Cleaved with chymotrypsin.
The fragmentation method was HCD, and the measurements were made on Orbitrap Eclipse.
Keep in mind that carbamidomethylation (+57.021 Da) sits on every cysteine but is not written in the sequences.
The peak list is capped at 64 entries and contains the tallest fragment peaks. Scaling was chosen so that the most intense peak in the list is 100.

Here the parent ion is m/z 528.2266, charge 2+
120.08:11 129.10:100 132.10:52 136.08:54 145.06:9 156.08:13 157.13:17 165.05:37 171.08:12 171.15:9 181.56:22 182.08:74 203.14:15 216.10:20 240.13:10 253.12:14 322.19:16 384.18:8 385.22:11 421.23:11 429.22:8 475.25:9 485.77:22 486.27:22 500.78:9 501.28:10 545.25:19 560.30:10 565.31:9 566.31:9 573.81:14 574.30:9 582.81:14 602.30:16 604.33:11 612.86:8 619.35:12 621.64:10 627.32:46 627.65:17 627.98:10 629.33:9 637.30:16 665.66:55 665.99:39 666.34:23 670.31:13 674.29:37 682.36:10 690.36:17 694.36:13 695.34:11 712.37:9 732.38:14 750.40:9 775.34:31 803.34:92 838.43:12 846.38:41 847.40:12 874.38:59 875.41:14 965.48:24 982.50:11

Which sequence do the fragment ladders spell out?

Charge 2+ and m/z 528.2266 put the neutral mass of the precursor at 1054.439 Da.

b-ion ladder, read starting at the N-terminus, from a single proton (1.007):
b? 385.22: +384.21 = a stretch that the mass alone does not identify
b? 545.25: +160.03 = C(+57.02)
b? 674.29: +129.04 = E
b? 803.34: +129.05 = E
b? 874.38: +71.04 = A
MH+ less water exceeds the last b ion by 163.06, corresponding to Y

Reading, N- to C-terminus: [gap 384.21]CEEAY (unresolved stretches are given as masses).

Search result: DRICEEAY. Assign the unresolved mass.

384.21: DRI, 384.212 by calculation
The whole peptide comes to 1054.439 Da, against 1054.439 measured.

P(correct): 98%
Labelled peaks:
182.08: y1 +Y
253.12: y2 +A
385.22: b3 +DRI
545.25: b4 +C
674.29: b5 +E
803.34: b6 +E
874.38: b7 +A
775.34: a6
846.38: a7
136.08: immonium Y